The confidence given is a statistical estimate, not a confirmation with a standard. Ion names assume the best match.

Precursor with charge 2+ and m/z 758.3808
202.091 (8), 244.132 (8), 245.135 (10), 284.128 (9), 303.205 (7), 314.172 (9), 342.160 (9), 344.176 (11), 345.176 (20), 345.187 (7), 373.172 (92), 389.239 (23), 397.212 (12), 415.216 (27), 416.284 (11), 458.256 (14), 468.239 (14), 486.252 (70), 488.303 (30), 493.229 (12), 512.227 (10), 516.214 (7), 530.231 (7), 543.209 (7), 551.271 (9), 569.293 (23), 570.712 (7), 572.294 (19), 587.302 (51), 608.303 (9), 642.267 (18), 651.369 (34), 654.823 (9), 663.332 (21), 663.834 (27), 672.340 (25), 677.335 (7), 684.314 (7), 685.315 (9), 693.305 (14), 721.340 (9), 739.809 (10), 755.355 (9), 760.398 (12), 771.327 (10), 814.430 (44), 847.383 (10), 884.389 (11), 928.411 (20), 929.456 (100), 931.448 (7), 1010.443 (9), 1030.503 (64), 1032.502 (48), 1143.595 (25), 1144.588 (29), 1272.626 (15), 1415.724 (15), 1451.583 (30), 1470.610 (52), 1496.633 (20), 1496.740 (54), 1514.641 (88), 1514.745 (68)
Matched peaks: 389.239 (y3+ +ELK), 488.303 (y4+ +V), 651.369 (y5+ +Y), 814.430 (y6+ +Y), 929.456 (y7+ +D), 1030.503 (y8+ +T), 1143.595 (y9+ +L), 572.294 (y9++), 1272.626 (y10+ +E), 672.340 (y11++ +A), 244.132 (b3+ +TAA), 373.172 (b4+ +E), 486.252 (b5+ +L), 587.302 (b6+ +T), 663.332 (y11-H2O++), 663.834 (y11-NH3++), 468.239 (b5-H2O+), 569.293 (b6-H2O+), 684.314 (b7-H2O+), 847.383 (b8-H2O+), 1010.443 (b9-H2O+), 345.176 (a4+), 458.256 (a5+), 314.172 (internal AEL), 415.216 (internal AELT), 493.229 (internal LTDY), 543.209 (internal TDYY), 1144.588 (y9+ isotope)
Match: TAAELTDYYVELK (0.99)
PTMs: none; Calculated monoisotopic mass: 1514.7504 Da; Backbone bonds with an ion: 9 of 12; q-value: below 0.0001; Protein: Enolase (eno, B2UQE2); Position in protein: 269-281

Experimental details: Sample source (organism): Akkermansia muciniphila ATCC BAA-835. Experimental condition: strain: ATCC BAA-835; treatment: monoculture; medium: BHI base medium; material: cell pellet; time: 24 h. Protease for the digest: trypsin. The experiment used timsTOF Pro as its mass spectrometer.